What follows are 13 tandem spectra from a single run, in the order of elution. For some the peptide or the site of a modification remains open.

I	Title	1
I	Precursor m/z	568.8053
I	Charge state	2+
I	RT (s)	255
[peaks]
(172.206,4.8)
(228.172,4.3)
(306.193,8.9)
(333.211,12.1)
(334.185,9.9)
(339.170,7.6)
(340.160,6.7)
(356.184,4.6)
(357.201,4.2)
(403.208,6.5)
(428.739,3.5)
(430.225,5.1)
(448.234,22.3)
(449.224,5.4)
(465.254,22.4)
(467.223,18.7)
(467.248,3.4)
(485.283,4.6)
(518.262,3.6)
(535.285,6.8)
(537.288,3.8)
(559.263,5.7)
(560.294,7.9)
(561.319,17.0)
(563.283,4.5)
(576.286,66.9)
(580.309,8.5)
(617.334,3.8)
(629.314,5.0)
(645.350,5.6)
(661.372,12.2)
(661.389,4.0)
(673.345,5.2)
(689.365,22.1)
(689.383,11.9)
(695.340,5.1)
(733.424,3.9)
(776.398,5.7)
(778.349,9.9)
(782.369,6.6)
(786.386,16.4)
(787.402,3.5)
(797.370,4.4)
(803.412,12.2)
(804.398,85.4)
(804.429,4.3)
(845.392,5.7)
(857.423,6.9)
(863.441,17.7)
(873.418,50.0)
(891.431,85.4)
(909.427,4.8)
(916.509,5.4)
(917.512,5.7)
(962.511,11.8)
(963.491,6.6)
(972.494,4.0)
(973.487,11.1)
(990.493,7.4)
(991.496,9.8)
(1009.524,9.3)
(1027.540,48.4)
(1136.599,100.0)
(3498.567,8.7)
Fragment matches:
m/z 333.211: y3
m/z 561.319: y5
m/z 689.383: y6
m/z 803.412: y7
m/z 916.509: y8
m/z 334.185: b3
m/z 448.234: b4
m/z 576.286: b5
m/z 689.365: b6
m/z 804.398: b7
m/z 891.431: b8
m/z 990.493: b9
m/z 430.225: b4-18
m/z 559.263: b5-17
m/z 786.386: b7-18
m/z 873.418: b8-18
m/z 972.494: b9-18
m/z 973.487: b9-17
m/z 306.193: a3
m/z 661.372: a6
m/z 776.398: a7
m/z 560.294: parent-17^2+
m/z 1136.599: parent
m/z 917.512: y8 isotope
First choice: HT(-h2o)LNQIDSVK, 0.90
Elemental formula: C49H81N15O16; Matched intensity: 65%; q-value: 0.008; Measured neutral mass: 1135.596 Da; Stretches of unproven order: H1-T2

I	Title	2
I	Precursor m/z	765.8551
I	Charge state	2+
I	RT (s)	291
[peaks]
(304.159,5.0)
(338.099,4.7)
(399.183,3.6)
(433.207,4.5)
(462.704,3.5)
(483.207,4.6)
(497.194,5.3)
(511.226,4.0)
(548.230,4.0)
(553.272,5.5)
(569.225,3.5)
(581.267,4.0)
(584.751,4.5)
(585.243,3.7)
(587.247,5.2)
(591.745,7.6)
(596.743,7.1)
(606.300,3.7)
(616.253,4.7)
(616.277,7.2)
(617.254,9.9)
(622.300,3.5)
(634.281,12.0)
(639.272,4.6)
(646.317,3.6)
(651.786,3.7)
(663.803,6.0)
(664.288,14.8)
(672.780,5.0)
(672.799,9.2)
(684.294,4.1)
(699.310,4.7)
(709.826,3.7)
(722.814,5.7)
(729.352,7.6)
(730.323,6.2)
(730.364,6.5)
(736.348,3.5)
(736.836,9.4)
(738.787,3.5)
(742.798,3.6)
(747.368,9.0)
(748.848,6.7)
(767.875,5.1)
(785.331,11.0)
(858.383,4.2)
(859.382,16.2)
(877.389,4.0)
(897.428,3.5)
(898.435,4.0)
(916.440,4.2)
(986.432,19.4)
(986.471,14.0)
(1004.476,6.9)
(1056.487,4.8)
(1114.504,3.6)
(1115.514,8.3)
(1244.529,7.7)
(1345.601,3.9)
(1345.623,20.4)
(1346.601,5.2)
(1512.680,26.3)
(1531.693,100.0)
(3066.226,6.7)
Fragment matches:
m/z 304.159: y2
m/z 433.207: y3
m/z 634.281: y5
m/z 747.368: y6
m/z 1004.476: y9
m/z 672.799: y12^2+
m/z 399.183: b4
m/z 897.428: b9
m/z 616.277: y5-18
m/z 617.254: y5-17
m/z 729.352: y6-18
m/z 730.323: y6-17
m/z 858.383: y7-18
m/z 859.382: y7-17
m/z 986.471: y9-18
m/z 1114.504: y10-18
m/z 1115.514: y10-17
m/z 1244.529: y11-17
m/z 663.803: y12-18^2+
m/z 664.288: y12-17^2+
First choice: SVT(-h2o)EQGAELSNEER, 0.60; alternatively S(-h2o)VTEQGAELSNEER, 0.15; alternatively SVTE(-h2o)QGAELSNEER, 0.10
The peaks do not settle the modification site.
Measured neutral mass: 1529.696 Da

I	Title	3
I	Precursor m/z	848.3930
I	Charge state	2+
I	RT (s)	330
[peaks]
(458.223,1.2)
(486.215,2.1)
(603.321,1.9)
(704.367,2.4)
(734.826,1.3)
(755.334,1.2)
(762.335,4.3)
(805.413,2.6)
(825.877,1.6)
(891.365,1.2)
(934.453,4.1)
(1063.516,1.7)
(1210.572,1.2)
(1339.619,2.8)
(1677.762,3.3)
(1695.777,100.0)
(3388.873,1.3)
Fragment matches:
m/z 603.321: y5
m/z 704.367: y6
m/z 805.413: y7
m/z 934.453: y8
m/z 1063.516: y9
m/z 1210.572: y10
m/z 1339.619: y11
m/z 734.826: y12^2+
m/z 486.215: b4
m/z 762.335: b6
m/z 891.365: b7
m/z 458.223: a4
m/z 1695.777: parent
First choice: (cam)-LGEEFEETTADNRK, 0.70
Measured neutral mass: 1694.771 Da

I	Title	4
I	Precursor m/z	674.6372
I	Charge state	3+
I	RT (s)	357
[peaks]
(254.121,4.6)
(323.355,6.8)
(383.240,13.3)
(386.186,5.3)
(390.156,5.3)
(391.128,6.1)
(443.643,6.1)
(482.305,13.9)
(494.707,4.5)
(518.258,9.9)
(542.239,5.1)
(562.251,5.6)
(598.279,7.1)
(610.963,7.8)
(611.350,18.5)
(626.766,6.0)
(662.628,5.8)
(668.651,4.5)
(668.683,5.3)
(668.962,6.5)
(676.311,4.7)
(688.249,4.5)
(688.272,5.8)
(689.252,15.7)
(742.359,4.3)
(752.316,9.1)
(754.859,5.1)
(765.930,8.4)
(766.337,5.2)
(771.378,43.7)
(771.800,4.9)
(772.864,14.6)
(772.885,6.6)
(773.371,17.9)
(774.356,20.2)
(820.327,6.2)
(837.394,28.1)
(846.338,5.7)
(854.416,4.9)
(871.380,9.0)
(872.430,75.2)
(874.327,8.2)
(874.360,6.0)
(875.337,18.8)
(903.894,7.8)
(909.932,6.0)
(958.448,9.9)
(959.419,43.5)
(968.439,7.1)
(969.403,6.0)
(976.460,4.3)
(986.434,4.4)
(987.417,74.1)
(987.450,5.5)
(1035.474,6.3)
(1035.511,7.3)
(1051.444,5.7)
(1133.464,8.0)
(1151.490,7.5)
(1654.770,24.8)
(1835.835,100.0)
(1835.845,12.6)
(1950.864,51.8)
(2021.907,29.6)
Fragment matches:
m/z 383.240: y3
m/z 482.305: y4
m/z 611.350: y5
m/z 771.378: y6
m/z 872.430: y7
m/z 1035.511: y8
m/z 518.258: y8^2+
m/z 874.327: b7
m/z 987.417: b8
m/z 820.327: b13^2+
m/z 854.416: y7-18
m/z 969.403: b8-18
m/z 1133.464: b9-17
m/z 846.338: a7
m/z 959.419: a8
m/z 668.962: parent-17^3+
m/z 2021.907: parent
m/z 391.128: TC(cam)E internal
First choice: (cam)-ADYESHNLYTC(cam)EVVHK, 0.40; alternatively ADYESH(cam)NLYTC(cam)EVVHK, 0.15; alternatively ADYE(cam)SHNLYTC(cam)EVVHK, 0.10; alternatively AD(cam)YESHNLYTC(cam)EVVHK, 0.05
The peaks do not settle the modification site.
Measured neutral mass: 2020.890 Da

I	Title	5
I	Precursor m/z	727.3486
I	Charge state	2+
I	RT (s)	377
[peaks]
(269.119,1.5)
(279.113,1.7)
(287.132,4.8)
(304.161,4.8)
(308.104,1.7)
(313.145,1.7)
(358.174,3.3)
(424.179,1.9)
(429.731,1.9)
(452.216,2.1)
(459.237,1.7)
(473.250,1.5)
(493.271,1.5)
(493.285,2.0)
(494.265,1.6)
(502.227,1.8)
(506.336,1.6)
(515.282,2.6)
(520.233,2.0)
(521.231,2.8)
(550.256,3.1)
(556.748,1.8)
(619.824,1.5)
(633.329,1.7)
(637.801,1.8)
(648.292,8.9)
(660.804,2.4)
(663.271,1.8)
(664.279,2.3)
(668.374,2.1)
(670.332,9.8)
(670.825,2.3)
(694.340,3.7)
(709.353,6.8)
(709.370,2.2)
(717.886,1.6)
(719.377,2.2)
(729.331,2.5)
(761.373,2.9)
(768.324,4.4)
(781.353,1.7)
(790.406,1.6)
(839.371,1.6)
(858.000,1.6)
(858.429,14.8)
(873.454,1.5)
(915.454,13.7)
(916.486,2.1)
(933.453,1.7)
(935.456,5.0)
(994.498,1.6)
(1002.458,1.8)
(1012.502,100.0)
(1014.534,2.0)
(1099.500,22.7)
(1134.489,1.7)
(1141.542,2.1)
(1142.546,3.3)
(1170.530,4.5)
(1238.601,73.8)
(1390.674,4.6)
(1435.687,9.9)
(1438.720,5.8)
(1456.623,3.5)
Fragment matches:
m/z 304.161: y2
m/z 520.233: y4
m/z 648.292: y6
m/z 761.373: y7
m/z 858.429: y8
m/z 915.454: y9
m/z 1012.502: y10
m/z 1141.542: y11
m/z 1238.601: y12
m/z 670.332: y13^2+
m/z 313.145: b3
m/z 287.132: y2-17
m/z 502.227: y4-18
m/z 994.498: y10-18
m/z 424.179: b4-18
m/z 521.231: b5-18
m/z 493.271: PGPLGA internal
First choice: (cam)-GTPEPGPLGATDER, 0.85
Elemental formula: C60H96N18O24; Matched intensity: 63%; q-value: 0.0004; Measured neutral mass: 1452.683 Da; Stretches of unproven order: G9-A10, T11-D12, E13-R14

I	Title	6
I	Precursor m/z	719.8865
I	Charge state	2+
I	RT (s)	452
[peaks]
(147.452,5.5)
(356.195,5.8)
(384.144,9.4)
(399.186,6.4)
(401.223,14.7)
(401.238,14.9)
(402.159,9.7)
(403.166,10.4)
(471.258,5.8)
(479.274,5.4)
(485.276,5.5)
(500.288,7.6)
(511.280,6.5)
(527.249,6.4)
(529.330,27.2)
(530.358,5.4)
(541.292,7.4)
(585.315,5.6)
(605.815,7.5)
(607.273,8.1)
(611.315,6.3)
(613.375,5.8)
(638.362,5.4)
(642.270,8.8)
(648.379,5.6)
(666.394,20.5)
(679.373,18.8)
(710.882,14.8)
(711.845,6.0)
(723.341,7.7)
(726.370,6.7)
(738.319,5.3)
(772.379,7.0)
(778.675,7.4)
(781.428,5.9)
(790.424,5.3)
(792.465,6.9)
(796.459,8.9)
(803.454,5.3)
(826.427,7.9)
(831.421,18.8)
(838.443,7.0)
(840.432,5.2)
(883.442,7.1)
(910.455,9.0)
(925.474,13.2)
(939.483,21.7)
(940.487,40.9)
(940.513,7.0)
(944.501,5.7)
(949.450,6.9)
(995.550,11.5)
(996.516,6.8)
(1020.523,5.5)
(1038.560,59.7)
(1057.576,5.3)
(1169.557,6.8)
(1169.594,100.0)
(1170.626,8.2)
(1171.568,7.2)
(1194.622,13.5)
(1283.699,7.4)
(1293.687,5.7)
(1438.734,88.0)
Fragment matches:
m/z 529.330: y5
m/z 666.394: y6
m/z 781.428: y7
m/z 838.443: y8
m/z 939.483: y9
m/z 1038.560: y10
m/z 1169.594: y11
m/z 401.223: b3
m/z 500.288: b4
m/z 910.455: b8
m/z 611.315: b11^2+
m/z 648.379: y6-18
m/z 710.882: parent-18^2+
First choice: (cam)-VIMVTGDHPITAK, 0.70
Measured neutral mass: 1437.758 Da

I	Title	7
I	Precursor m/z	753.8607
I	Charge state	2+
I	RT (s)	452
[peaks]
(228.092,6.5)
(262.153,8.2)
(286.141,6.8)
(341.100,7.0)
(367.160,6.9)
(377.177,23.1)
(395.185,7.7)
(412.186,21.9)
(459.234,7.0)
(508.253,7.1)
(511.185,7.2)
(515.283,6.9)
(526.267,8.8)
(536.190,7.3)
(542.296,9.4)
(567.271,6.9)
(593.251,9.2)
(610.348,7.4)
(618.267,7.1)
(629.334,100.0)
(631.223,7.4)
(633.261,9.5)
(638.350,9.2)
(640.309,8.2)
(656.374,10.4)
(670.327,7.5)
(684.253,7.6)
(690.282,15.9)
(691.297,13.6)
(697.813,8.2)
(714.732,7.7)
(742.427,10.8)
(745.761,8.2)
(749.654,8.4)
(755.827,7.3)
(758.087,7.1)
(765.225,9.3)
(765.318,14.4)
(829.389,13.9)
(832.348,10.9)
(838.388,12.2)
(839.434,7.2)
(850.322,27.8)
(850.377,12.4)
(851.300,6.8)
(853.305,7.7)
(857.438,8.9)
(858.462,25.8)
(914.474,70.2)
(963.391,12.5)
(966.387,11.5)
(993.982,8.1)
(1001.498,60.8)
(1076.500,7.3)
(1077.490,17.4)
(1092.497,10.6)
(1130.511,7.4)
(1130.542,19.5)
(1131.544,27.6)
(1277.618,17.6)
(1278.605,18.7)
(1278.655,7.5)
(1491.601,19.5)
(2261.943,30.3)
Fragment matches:
m/z 262.153: y2
m/z 629.334: y6
m/z 742.427: y7
m/z 857.438: y8
m/z 914.474: y9
m/z 1001.498: y10
m/z 1130.542: y11
m/z 1277.618: y12
m/z 377.177: b3
m/z 593.251: b5
m/z 765.318: b7
m/z 839.434: y8-18
m/z 286.141: GDI internal
First choice: (cam)-TAFESGDIPQAASR, 0.70
Measured neutral mass: 1505.707 Da

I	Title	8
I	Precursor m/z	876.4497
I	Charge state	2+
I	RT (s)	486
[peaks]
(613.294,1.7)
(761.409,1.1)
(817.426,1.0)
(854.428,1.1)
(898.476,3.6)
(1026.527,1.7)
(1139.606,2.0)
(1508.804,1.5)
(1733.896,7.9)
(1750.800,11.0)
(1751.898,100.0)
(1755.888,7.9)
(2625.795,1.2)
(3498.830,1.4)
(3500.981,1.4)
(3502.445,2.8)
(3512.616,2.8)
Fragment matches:
m/z 761.409: y7
m/z 898.476: y8
m/z 1026.527: y9
m/z 1139.606: y10
m/z 1508.804: y13
m/z 613.294: b5
m/z 854.428: b7
m/z 1751.898: parent
First choice: ENLQQLQHSTNQLAK, 0.90
Elemental formula: C73H122N24O26; Matched intensity: 75%; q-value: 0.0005; Measured neutral mass: 1750.885 Da; Termini: one end was not made by the enzyme; Stretches of unproven order: E1-N2, L3-Q5, S9-K15

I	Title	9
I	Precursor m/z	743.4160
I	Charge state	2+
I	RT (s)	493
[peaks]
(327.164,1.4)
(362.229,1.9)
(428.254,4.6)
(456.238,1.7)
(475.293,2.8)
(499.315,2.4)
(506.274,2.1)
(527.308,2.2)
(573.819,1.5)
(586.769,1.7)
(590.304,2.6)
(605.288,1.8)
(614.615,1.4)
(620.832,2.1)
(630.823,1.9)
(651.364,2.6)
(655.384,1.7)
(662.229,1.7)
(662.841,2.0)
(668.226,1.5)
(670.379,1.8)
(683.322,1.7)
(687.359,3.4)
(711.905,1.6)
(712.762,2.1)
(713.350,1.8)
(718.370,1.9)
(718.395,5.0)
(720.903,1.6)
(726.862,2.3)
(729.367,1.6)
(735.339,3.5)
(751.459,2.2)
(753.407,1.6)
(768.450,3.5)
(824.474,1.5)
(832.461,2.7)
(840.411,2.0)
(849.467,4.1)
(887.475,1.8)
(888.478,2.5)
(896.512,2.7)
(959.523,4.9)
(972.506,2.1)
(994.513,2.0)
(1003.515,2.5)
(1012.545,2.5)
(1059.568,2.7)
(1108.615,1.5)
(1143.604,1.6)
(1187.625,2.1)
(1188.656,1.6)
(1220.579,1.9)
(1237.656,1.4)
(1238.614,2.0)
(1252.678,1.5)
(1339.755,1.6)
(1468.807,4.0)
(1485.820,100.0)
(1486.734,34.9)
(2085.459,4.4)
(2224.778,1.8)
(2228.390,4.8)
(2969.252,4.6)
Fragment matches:
m/z 475.293: y4
m/z 590.304: y5
m/z 718.370: y6
m/z 959.523: y8
m/z 1187.625: y10
m/z 428.254: b3
m/z 655.384: b5
m/z 768.450: b6
m/z 896.512: b7
m/z 506.274: b8^2+
m/z 1252.678: b10
m/z 994.513: b8-17
m/z 1485.820: parent
First choice: K(cam)LEVQLQDLQSK, 0.15; alternatively (cam)-KLEVQLQDLQSK, 0.15
The peaks do not settle the modification site.
Measured neutral mass: 1484.817 Da

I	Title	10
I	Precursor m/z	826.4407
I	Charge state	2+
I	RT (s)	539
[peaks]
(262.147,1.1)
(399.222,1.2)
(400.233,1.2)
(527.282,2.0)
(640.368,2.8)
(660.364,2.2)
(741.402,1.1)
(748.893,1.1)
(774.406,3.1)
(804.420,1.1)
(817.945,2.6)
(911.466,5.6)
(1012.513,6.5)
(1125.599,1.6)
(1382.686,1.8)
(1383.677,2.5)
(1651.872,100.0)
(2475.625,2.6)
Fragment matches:
m/z 262.147: y2
m/z 660.364: y6
m/z 774.406: y7
m/z 911.466: y8
m/z 1012.513: y9
m/z 1125.599: y10
m/z 1382.686: y12
m/z 399.222: b3
m/z 527.282: b4
m/z 640.368: b5
m/z 741.402: b6
m/z 1651.872: parent
First choice: (cam)-VLEQLTHNAVVESR, 0.70
Measured neutral mass: 1650.867 Da

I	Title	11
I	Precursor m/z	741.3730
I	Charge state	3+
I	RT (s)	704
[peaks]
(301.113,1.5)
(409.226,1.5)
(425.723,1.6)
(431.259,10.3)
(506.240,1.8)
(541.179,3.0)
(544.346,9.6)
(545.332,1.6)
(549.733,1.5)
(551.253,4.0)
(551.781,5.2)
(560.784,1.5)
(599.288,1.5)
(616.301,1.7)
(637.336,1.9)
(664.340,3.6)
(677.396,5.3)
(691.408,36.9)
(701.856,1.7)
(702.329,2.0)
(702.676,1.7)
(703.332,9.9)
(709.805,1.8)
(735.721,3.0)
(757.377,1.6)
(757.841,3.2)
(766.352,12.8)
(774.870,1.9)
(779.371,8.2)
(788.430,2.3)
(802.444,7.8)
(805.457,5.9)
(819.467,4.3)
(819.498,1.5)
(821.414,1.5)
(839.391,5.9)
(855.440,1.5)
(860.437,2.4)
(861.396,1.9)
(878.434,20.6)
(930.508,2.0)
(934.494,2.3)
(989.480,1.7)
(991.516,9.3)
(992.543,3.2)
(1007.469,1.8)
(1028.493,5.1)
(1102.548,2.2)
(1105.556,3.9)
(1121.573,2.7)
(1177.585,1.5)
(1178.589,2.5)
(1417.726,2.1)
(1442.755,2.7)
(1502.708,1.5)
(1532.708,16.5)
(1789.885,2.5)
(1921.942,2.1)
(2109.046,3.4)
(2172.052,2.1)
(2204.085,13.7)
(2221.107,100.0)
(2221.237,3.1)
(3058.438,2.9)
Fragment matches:
m/z 819.467: y7
m/z 934.494: y8
m/z 991.516: y9
m/z 779.371: b7
m/z 878.434: b8
m/z 989.480: b9
m/z 616.301: b11^2+
m/z 702.329: b13^2+
m/z 1502.708: b14
m/z 802.444: y7-17
m/z 860.437: b8-18
First choice: NKDGHINVQ(-nh3)ELGDVM(ox)KQLGK, 0.30; alternatively NKDGHINVQ(-nh3)LEGDVM(ox)KQLGK, 0.10
Two adjacent residues could be the other way round.
Measured neutral mass: 2221.097 Da

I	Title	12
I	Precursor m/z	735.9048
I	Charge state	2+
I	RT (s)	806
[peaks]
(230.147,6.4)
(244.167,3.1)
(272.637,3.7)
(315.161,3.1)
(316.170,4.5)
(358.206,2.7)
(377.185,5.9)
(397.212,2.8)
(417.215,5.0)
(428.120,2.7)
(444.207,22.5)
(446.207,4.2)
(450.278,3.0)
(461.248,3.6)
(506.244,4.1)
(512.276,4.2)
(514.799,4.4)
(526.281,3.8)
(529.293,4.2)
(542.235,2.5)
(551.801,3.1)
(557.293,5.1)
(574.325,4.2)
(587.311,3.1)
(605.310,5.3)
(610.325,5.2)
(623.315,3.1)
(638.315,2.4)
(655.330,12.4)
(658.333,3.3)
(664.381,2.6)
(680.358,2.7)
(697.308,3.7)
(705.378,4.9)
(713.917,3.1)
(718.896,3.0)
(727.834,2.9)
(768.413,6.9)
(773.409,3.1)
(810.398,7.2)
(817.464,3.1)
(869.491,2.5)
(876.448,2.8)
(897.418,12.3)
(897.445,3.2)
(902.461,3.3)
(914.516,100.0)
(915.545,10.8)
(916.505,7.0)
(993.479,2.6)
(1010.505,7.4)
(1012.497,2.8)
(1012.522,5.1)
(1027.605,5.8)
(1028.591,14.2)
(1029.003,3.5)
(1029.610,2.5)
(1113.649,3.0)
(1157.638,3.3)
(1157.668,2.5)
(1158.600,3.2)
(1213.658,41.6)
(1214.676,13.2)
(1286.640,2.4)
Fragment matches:
m/z 605.310: y5
m/z 817.464: y7
m/z 914.516: y8
m/z 1027.605: y9
m/z 1213.658: y11
m/z 315.161: b3
m/z 444.207: b4
m/z 557.293: b5
m/z 587.311: y5-18
m/z 230.147: a2
m/z 529.293: a5
m/z 526.281: PIVES internal
m/z 655.330: PIVESE internal
First choice: (cam)-SLGEIPIVESEIK, 0.70
Measured neutral mass: 1469.795 Da

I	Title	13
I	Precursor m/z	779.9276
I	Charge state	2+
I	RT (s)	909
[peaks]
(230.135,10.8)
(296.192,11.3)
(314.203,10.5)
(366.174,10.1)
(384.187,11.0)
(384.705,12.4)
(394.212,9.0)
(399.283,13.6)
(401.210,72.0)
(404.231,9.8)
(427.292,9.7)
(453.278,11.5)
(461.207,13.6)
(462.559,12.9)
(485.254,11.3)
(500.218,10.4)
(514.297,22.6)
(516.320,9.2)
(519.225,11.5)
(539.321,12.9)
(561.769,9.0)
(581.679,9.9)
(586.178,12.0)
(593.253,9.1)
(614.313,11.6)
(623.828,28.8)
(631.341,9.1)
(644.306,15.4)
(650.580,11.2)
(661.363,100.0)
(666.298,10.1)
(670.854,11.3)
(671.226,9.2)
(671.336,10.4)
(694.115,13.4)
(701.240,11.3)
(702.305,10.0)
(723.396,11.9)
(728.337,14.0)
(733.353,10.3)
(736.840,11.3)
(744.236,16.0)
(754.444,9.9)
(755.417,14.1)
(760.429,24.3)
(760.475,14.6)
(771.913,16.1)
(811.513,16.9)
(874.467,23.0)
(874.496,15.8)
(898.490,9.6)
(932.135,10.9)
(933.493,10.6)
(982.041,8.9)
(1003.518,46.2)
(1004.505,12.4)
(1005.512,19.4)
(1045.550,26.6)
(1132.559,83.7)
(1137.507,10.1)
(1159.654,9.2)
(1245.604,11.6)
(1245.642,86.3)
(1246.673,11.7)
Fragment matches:
m/z 401.210: y3
m/z 514.297: y4
m/z 661.363: y5
m/z 760.429: y6
m/z 874.467: y7
m/z 1003.518: y8
m/z 1132.559: y9
m/z 1245.642: y10
m/z 723.396: y12^2+
m/z 314.203: b3
m/z 427.292: b4
m/z 898.490: b8
m/z 1045.550: b9
m/z 384.187: y3-17
m/z 614.313: y10-18^2+
m/z 670.854: y11-18^2+
m/z 296.192: b3-18
First choice: ISLLEENVFLPER, 0.99
Elemental formula: C71H115N17O22; Matched intensity: 50%; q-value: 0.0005; Measured neutral mass: 1557.841 Da; Termini: one end was not made by the enzyme; Stretches of unproven order: S2-L3, P11-R13

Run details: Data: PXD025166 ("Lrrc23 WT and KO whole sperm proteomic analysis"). Species: Mus musculus. Sperm lysed in 6 M urea, methanol-chloroform precipitation, Rapigest, DTT reduction, iodoacetamide alkylation, in-solution trypsin digestion, C18 tip cleanup; nanoLC C18 18-min gradient on timsTOF Pro, positive mode. Cleaved with trypsin. Acquisition instrument: timsTOF Pro.